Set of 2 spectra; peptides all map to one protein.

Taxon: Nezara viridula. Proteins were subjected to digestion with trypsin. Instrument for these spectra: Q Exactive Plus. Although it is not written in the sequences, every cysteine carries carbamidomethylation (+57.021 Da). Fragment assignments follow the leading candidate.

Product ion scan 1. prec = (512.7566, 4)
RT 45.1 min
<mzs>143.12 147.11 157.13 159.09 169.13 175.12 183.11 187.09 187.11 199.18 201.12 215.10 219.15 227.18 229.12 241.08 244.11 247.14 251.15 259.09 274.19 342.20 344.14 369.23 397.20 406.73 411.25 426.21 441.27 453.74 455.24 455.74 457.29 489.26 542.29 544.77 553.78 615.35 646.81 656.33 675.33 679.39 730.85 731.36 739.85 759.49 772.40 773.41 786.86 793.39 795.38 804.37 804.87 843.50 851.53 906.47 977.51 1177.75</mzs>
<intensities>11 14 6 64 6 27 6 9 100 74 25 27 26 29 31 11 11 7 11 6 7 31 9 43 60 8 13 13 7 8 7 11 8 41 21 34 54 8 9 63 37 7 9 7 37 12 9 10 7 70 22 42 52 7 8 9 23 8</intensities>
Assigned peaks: 175.12 = y1 +R, 274.19 = y2 +V, 411.25 = y3 +H, 542.29 = y4 +M, 656.33 = y5 +N, 793.39 = y6 +H, 397.20 = y6^2+, 906.47 = y7 +I, 453.74 = y7^2+, 977.51 = y8 +A, 489.26 = y8^2+, 553.78 = y9^2+ +E, 646.81 = y10^2+ +W, 675.33 = y11^2+ +G, 739.85 = y12^2+ +E, 804.37 = y13^2+ +E, 227.18 = b2 +IL, 342.20 = b3 +D, 441.27 = b4 +V, 544.77 = y9-H2O^2+, 730.85 = y12-H2O^2+, 795.38 = y13-H2O^2+, 199.18 = a2, 187.11 = DV-CO internal, 201.12 = LD-CO internal, 215.10 = DV internal, 229.12 = LD internal, 241.08 = EE-H2O internal, 244.11 = GW internal, 251.15 = IH internal, 259.09 = EE internal, 344.14 = DVE internal, 159.09 = imm(W), 804.87 = y13^2+ isotope
Assignment: ILDVEEGWEAIHNMHVR (secure)

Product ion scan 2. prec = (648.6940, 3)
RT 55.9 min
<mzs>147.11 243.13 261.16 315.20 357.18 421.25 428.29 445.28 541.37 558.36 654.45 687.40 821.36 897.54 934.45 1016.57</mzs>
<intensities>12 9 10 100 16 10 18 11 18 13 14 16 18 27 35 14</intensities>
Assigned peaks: 147.11 = y1 +K, 315.20 = y3 +PA, 428.29 = y4 +L, 541.37 = y5 +L, 654.45 = y6 +L, 897.54 = y8 +DQ, 821.36 = b7, 934.45 = b8 +I, 243.13 = LE internal, 357.18 = LDQ internal
Assignment: YKDGDLEILDQLLLPAK (secure)

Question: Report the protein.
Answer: Methylthioribose-1-phosphate isomerase (NEZAVI_LOCUS12527, A0A9P0HLR1).

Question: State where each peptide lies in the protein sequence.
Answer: YKDGDLEILDQLLLPAK (11-27), ILDVEEGWEAIHNMHVR (33-49).

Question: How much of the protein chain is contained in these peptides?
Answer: Covered: 34 of 354 residues = 10%.